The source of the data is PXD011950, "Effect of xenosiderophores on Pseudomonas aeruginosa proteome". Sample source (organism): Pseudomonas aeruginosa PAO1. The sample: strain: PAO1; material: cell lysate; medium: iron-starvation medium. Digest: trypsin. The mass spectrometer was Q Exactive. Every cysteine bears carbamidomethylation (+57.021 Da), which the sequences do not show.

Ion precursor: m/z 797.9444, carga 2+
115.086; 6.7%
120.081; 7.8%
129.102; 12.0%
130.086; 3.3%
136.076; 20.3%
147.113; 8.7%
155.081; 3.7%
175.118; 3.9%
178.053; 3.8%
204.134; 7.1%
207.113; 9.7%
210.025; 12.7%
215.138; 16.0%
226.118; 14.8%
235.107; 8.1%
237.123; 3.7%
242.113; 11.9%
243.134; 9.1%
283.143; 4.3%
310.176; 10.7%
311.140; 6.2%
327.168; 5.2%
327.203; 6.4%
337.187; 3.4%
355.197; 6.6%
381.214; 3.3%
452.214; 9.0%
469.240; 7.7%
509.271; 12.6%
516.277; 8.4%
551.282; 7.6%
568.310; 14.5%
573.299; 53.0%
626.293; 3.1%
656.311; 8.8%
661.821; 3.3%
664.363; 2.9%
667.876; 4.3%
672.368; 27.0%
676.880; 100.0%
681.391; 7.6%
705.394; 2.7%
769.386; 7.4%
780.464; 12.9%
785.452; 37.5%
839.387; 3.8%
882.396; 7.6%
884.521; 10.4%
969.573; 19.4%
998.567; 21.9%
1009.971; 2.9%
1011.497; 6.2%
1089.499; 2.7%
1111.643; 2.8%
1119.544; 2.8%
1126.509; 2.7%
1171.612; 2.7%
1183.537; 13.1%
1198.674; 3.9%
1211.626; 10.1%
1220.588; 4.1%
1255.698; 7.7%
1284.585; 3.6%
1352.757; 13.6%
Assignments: 147.113 y1, 204.134 y2, 516.277 y6, 573.299 y7, 672.368 y8, 785.452 y9, 884.521 y10, 998.567 y11, 1111.643 y12, 1198.674 y13, 1255.698 y14, 1352.757 y15, 676.880 y15^2, 243.134 b2, 129.102 y1-H2O, 130.086 y1-NH3, 667.876 y15-H2O^2, 215.138 a2, 155.081 int PG, 242.113 int PGS, 327.203 int LNV, 355.197 int PGSL, 469.240 int PGSLN, 568.310 int PGSLNV
Call: LEPGSLNVLVGPSGAGK, probability 99%
Theoretical neutral mass: 1593.8726 Da | Mass error: +1.0 ppm | Explained intensity: 58% | Cleavages seen: 12 of 16 | Source protein: Probable ATP-binding component of ABC transporter (PA4222, Q9HWG7) | Position in protein: 351-367 | Organism: Pseudomonas aeruginosa